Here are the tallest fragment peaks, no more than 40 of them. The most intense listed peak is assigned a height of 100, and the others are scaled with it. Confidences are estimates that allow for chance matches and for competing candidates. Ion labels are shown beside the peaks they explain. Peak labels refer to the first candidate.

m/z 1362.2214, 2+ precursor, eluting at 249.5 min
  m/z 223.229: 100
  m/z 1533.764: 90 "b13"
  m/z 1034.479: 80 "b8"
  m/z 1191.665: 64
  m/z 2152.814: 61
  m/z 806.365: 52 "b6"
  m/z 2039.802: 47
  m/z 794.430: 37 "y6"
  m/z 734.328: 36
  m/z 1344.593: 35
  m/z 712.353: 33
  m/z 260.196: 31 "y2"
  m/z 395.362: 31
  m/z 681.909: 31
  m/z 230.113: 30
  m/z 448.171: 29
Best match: LEREYDLDLITTAPSVIYELELK
Certainty: speculative
Other candidates: LEREYDLDLITTAPSVIYEIELK, speculative

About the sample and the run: The biological source of the sample is Pseudomonas putida KT2440. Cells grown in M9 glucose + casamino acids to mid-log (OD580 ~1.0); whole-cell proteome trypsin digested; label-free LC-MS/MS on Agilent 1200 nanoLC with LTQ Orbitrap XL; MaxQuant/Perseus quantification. Protein cleavage by trypsin. MS/MS acquired on LTQ Orbitrap XL.